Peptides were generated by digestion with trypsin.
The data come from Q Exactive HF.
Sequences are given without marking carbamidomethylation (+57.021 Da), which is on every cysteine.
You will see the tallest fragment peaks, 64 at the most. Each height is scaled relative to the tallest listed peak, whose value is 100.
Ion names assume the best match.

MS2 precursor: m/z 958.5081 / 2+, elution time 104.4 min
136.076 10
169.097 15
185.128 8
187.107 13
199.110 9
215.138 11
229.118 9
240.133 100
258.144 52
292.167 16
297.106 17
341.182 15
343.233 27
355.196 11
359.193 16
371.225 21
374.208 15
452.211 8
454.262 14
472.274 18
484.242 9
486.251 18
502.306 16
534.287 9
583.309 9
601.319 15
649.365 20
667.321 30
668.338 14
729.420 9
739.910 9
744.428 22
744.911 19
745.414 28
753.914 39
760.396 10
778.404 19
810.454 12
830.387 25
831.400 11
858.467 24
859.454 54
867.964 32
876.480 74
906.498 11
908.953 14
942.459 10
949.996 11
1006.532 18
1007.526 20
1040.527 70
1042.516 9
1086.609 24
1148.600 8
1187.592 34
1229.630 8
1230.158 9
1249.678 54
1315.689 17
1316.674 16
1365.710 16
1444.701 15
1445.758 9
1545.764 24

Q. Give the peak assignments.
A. 297.106 is y2 +DY, 667.321 is y5 +KEL, 830.387 is y6 +Y, 1040.527 is y8 +PL, 1187.592 is y9 +F, 1315.689 is y10 +K, 1545.764 is y12 +TE, 187.107 is b2 +VS, 258.144 is b3 +A, 371.225 is b4 +L, 472.274 is b5 +T, 601.319 is b6 +E, 729.420 is b7 +K, 876.480 is b8 +F, 1086.609 is b10 +PL, 1249.678 is b11 +Y, 753.914 is b13++ +KE, 810.454 is b14++ +L, 867.964 is b15++ +D, 169.097 is b2-H2O, 240.133 is b3-H2O, 454.262 is b5-H2O, 583.309 is b6-H2O, 858.467 is b8-H2O, 859.454 is b8-NH3, 744.911 is b13-H2O++, 343.233 is a4, 949.996 is precursor-NH3++, 185.128 is AL internal, 215.138 is LT internal, 229.118 is LD internal, 292.167 is YK internal, 341.182 is TEK-H2O internal, 359.193 is TEK internal, 374.208 is PLY internal, 486.251 is KELD internal, 534.287 is LYKE internal, 744.428 is PLYKEL internal, 136.076 is immonium Y, 745.414 is b13-H2O++ iso1

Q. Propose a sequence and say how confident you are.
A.
1. VSALTEKFPLYKELDY, 0.99

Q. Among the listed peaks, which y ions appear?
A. y2, y5, y6, y8, y9, y10 and y12.

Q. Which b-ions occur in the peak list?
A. b2, b3, b4, b5, b6, b7, b8, b10, b11, b13, b14 and b15.

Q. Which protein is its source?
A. Serine hydroxymethyltransferase (glyA, A0ABM5M243), residues 400 to 415.

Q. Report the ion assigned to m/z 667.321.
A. The ion y5 gives the peak at m/z 667.321; it corresponds to the last 5 residues (KELDY), charge 1+.